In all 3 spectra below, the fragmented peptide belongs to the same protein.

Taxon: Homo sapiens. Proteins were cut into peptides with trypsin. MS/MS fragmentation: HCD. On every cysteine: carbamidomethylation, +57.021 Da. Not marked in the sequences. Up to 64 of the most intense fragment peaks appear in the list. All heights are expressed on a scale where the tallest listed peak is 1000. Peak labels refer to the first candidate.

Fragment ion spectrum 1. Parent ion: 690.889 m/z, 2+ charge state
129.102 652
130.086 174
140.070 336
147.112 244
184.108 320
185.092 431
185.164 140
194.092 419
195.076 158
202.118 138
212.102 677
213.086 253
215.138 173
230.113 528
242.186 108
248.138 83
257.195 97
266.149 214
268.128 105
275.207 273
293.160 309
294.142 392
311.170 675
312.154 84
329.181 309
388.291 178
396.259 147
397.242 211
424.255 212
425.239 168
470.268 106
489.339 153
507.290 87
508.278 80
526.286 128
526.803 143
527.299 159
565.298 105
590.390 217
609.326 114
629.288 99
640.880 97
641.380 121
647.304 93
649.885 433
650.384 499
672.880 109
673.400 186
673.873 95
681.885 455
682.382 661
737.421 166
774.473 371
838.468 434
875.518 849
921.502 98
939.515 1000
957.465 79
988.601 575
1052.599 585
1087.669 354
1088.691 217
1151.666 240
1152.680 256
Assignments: 129.102 is y1-H2O, 130.086 is y1-NH3, 147.112 is y1, 202.118 is a2, 212.102 is b2-H2O, 213.086 is b2-NH3, 215.138 is int. IT, 230.113 is b2, 242.186 is int. LK, 257.195 is y2-H2O, 275.207 is y2, 311.170 is b3-H2O, 312.154 is b3-NH3, 329.181 is b3, 388.291 is y3, 424.255 is b4-H2O, 425.239 is b4-NH3, 489.339 is y4, 526.286 is b5-NH3, 526.803 is y9²⁺, 590.390 is y5, 609.326 is b11-NH3²⁺, 681.885 is p-H2O²⁺, 682.382 is p-NH3²⁺, 737.421 is y6, 774.473 is y7-CH4SO, 838.468 is y7, 875.518 is y8-CH4SO, 921.502 is y8-H2O, 939.515 is y8, 988.601 is y9-CH4SO, 1052.599 is y9, 1087.669 is y10-CH4SO, 1151.666 is y10
Peptide call: QTVITTM(+15.99)TTLKK
Reliability: 99%

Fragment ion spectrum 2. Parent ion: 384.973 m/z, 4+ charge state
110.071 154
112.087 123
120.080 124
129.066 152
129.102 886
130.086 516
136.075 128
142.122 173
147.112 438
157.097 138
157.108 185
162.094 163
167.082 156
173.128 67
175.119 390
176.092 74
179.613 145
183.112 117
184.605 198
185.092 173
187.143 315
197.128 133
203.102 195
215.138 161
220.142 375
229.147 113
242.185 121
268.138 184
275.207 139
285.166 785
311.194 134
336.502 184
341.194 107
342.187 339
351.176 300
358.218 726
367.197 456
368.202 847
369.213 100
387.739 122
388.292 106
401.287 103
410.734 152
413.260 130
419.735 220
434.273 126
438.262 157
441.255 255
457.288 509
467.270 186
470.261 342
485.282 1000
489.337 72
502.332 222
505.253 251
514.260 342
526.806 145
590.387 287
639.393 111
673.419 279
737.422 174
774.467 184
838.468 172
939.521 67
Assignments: 112.087 is R-NH3 immonium, 129.102 is y1-H2O, 130.086 is y1-NH3, 147.112 is y1, 184.605 is b3-H2O²⁺, 185.092 is int. TT-H2O, 187.143 is int. IT-CO, 197.128 is int. IT-H2O, 203.102 is int. TT, 215.138 is int. IT, 242.185 is int. LK, 268.138 is b2-NH3, 275.207 is y2, 285.166 is b2, 358.218 is a3, 368.202 is b3-H2O, 369.213 is y6²⁺, 387.739 is y7-CH4SO²⁺, 388.292 is y3, 410.734 is y7-H2O²⁺, 419.735 is y7²⁺, 438.262 is y8-CH4SO²⁺, 457.288 is a4, 467.270 is b4-H2O, 470.261 is y8²⁺, 485.282 is b4, 489.337 is y4, 526.806 is y9²⁺, 590.387 is y5, 673.419 is y6-CH4SO, 737.422 is y6, 774.467 is y7-CH4SO, 838.468 is y7, 939.521 is y8
Peptide call: RQTVITTM(+15.99)TTLKK
Reliability: 99%

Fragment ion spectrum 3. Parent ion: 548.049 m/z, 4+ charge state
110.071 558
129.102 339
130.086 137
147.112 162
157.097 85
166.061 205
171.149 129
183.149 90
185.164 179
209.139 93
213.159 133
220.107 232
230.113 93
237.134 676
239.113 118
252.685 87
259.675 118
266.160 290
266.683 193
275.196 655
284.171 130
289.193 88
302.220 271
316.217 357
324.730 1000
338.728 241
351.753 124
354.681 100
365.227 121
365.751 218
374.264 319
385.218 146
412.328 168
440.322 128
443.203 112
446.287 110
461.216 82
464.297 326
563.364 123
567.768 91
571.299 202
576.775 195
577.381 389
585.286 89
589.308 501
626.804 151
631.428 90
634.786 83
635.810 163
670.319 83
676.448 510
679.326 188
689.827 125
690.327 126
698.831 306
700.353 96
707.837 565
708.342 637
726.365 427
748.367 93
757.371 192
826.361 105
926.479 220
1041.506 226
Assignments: 110.071 is H immonium, 129.102 is y1-H2O, 130.086 is y1-NH3, 147.112 is y1, 157.097 is int. VG, 185.164 is int. VL-CO, 209.139 is a2, 213.159 is int. VL, 230.113 is int. TQ, 237.134 is b2, 239.113 is int. TH, 266.160 is y2-H2O, 284.171 is y2, 289.193 is b5²⁺, 338.728 is b6²⁺, 354.681 is y6-H2O²⁺, 365.227 is b3, 385.218 is y3, 440.322 is int. KVLV, 443.203 is int. HGFT, 446.287 is b4-H2O, 464.297 is b4, 571.299 is y5-H2O, 576.775 is y10-NH3²⁺, 577.381 is b5, 585.286 is y10²⁺, 589.308 is y5, 626.804 is y11-H2O²⁺, 635.810 is y11²⁺, 670.319 is y12-H2O²⁺, 676.448 is b6, 679.326 is y12²⁺, 698.831 is y13-H2O²⁺, 707.837 is y13²⁺, 708.342 is y13²⁺+i, 726.365 is y6, 748.367 is y14-H2O²⁺, 757.371 is y14²⁺, 926.479 is y8, 1041.506 is y9
Peptide call: VHKVLVVGSTQDSLHGFTHK
Reliability: 99%

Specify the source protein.
BBSome complex member BBS1 (BBS1, Q8NFJ9).

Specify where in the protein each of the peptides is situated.
RQTVITTMTTLKK (196-208), QTVITTMTTLKK (197-208), VHKVLVVGSTQDSLHGFTHK (298-317).

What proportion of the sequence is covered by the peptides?
The protein has 593 residues and they cover 33 of them (6%).